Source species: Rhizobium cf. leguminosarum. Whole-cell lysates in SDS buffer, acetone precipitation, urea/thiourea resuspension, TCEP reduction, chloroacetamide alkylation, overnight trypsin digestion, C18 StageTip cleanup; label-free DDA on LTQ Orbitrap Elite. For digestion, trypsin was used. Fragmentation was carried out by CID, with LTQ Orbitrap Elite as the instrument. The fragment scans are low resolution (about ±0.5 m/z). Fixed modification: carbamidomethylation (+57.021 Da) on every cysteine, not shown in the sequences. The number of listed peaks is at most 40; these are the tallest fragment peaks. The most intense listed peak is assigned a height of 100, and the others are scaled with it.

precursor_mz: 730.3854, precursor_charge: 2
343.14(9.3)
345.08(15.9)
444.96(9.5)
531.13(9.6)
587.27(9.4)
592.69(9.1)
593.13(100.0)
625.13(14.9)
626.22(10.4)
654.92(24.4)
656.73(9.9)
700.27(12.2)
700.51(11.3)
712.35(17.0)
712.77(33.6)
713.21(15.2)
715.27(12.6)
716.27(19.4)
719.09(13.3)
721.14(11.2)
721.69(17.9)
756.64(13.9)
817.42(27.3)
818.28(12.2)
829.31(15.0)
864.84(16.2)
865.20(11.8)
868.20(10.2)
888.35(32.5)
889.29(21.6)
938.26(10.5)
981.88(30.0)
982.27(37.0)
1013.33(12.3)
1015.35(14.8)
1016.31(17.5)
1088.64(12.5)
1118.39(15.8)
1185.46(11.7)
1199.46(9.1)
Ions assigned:
345.08 → y3 +AVR
587.27 → y5 +EI
716.27 → y6 +E
817.42 → y7 +T
888.35 → y8 +A
625.13 → b6-H2O
721.14 → prec-H2O^2
818.28 → y7+i
889.29 → y8+i
Rank 1: EELSLATEEIAVR
How sure: almost certain
Modifications: none
Chemical formula: C62H106N16O24
Intensity explained: 23%
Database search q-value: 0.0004
Order taken from the database: E1-L5, E9-I10, A11-R13